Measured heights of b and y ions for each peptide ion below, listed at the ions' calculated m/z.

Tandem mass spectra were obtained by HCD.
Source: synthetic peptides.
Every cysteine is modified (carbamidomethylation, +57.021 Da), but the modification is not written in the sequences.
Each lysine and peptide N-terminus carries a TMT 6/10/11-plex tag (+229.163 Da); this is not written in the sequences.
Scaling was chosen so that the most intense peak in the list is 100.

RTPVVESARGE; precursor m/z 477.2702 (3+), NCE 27
```text
(148.060;9) = y1
(193.639;4) = b1++
(205.082;16) = y2
(244.163;17) = b2++
(342.224;20) = b4++
(361.183;4) = y3
(374.185;3) = y7++
(391.758;19) = b5++
(432.220;7) = y4
(456.279;36) = b6++
(499.795;19) = b7++
(519.252;65) = y5
(535.314;17) = b8++
(648.295;100) = y6
(683.440;7) = b4
(747.363;83) = y7
(846.432;7) = y8
(943.484;43) = y9
```

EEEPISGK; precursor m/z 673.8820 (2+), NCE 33
```text
(359.213;35) = b1
(365.737;3) = y5++
(376.276;9) = y1
(433.297;20) = y2
(488.255;43) = b2
(520.329;35) = y3
(617.298;88) = b3
(633.413;6) = y4
(714.351;7) = b4
(730.466;100) = y5
(827.435;14) = b5
(859.509;20) = y6
(914.467;6) = b6
(971.488;4) = b7
(988.551;16) = y7
```

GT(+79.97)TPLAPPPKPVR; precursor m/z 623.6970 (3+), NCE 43
```text
(175.119;51) = y1
(274.187;2) = y2
(287.192;27) = b1
(371.240;43) = y3
(413.279;14) = y5++
(461.805;90) = y6++
(468.206;15) = b2
(510.332;100) = y7++
(545.850;10) = y8++
(569.253;30) = b3
(650.919;6) = y10++
(728.498;4) = y4
(779.390;15) = b5
(825.551;47) = y5
(850.427;6) = b6
(922.604;68) = y6
(1019.656;84) = y7
(1090.693;18) = y8
(1203.777;5) = y9
(1300.830;8) = y10
```

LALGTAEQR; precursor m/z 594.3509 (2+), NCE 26
```text
(175.119;20) = y1
(303.178;100) = y2
(343.254;27) = b1
(414.291;18) = b2
(503.257;2) = y4
(527.375;18) = b3
(584.397;6) = b4
(604.305;3) = y5
(661.326;15) = y6
(685.445;11) = b5
(756.482;18) = b6
(774.410;13) = y7
(845.448;33) = y8
(885.524;83) = b7
(1013.583;13) = b8
```

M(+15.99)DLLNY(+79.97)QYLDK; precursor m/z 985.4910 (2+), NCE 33
```text
(376.276;100) = y1
(377.206;5) = b1
(491.303;22) = y2
(492.233;21) = b2
(604.387;14) = y3
(718.401;7) = b4
(767.450;12) = y4
(832.444;4) = b5
(895.509;7) = y5
(1075.473;2) = b6
(1138.538;5) = y6
(1203.532;3) = b7
(1252.581;8) = y7
(1365.665;6) = y8
(1478.749;8) = y9
(1593.776;2) = y10
```

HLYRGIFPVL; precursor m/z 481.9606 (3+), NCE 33
```text
(132.102;10) = y1
(367.229;1) = b1
(428.753;1) = b5++
(485.295;17) = b6++
(558.829;100) = b7++
(607.356;17) = b8++
(656.890;11) = b9++
```

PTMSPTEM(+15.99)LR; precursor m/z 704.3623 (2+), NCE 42
```text
(175.119;100) = y1
(288.203;26) = y2
(327.223;2) = b1
(428.271;40) = b2
(435.238;3) = y3
(559.311;43) = b3
(646.343;72) = b4
(844.444;16) = b6
(849.413;1) = y7
(973.486;24) = b7
(1120.522;2) = b8
```

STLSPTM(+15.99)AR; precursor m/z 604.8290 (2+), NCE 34
```text
(175.119;86) = y1
(246.156;15) = y2
(317.202;38) = b1
(418.250;25) = b2
(531.334;36) = b3
(591.292;16) = y5
(618.366;100) = b4
(678.324;16) = y6
(791.408;8) = y7
(816.466;25) = b6
(892.456;10) = y8
(963.502;10) = b7
(1034.539;16) = b8
```

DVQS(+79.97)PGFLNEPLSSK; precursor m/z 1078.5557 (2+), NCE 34
```text
(345.197;65) = b1
(376.276;43) = y1
(444.266;44) = b2
(463.308;29) = y2
(550.340;36) = y3
(572.324;42) = b3
(663.424;5) = y4
(709.398;4) = y11++
(760.477;100) = y5
(889.519;16) = y6
(893.397;3) = b6
(1003.562;24) = y7
(1040.465;4) = b7
(1116.646;17) = y8
(1153.549;2) = b8
(1263.715;9) = y9
(1267.592;2) = b9
(1320.736;7) = y10
(1396.635;4) = b10
(1417.789;46) = y11
```

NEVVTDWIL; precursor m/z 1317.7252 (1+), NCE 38
```text
(344.213;23) = b1
(473.256;100) = b2
(572.324;66) = b3
(671.393;30) = b4
(772.440;8) = b5
(887.467;60) = b6
(1073.547;5) = b7
```

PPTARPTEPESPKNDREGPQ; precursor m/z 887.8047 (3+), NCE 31
```text
(244.129;6) = y2
(376.734;22) = b5++
(475.785;7) = b7++
(540.306;69) = b8++
(586.294;95) = y5
(596.361;5) = b4
(635.341;27) = y9++
(653.354;51) = b10++
(678.857;62) = y10++
(696.870;12) = b11++
(745.396;7) = b12++
(752.462;12) = b5
(791.905;100) = y12++
(955.476;19) = y15++
(1038.560;83) = b15++
(1079.605;35) = b8
(1168.096;33) = y19++
(1269.675;12) = y9
(1305.700;18) = b10
(1356.707;18) = y10
(1582.802;18) = y12
```

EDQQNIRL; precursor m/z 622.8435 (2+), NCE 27
```text
(288.203;7) = y2
(359.213;19) = b1
(401.287;6) = y3
(474.240;100) = b2
(515.330;3) = y4
(557.296;60) = b7++
(602.298;6) = b3
(643.389;2) = y5
(730.357;5) = b4
(771.447;35) = y6
(844.400;9) = b5
(886.474;5) = y7
(957.484;6) = b6
```